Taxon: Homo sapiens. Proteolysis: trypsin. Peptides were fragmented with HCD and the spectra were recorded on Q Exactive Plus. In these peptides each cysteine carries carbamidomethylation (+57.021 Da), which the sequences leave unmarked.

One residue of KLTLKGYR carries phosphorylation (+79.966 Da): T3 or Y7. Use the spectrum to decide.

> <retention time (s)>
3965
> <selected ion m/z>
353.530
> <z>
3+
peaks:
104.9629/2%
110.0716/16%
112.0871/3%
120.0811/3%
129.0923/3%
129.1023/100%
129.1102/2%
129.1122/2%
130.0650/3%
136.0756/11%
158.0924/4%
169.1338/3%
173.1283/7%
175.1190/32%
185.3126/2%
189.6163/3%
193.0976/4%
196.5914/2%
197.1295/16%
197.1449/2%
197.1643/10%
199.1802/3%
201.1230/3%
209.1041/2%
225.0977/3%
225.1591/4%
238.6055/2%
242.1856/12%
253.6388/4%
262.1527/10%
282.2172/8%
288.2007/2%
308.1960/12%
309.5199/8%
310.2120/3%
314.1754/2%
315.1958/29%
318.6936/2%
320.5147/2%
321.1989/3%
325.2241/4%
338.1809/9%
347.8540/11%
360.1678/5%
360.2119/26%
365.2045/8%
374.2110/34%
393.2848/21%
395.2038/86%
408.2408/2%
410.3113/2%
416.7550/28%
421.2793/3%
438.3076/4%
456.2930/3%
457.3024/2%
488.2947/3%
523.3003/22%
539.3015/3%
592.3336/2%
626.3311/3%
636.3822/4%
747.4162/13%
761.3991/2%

KLT(+79.97)LKGYR, with T3 as the site. A modification at T3 accounts for y4^2+ at 262.1527, y3 at 395.2038 and y4 at 523.3003, whereas one at Y7 does not.

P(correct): 0.99
Marked peaks:
m/z 175.1190: y1
m/z 338.1809: y2
m/z 395.2038: y3
m/z 523.3003: y4
m/z 262.1527: y4^2+
m/z 636.3822: y5
m/z 318.6936: y5^2+
m/z 242.1856: b2
m/z 158.0924: y1-NH3
m/z 253.6388: y4-NH3^2+
m/z 360.2119: y6-H3PO4^2+
m/z 416.7550: y7-H3PO4^2+
m/z 225.1591: b2-NH3
m/z 325.2241: b3-H3PO4
m/z 438.3076: b4-H3PO4
m/z 347.8540: prec-NH3^3+
m/z 112.0871: immonium R-NH3
m/z 129.1122: immonium R
m/z 136.0756: immonium Y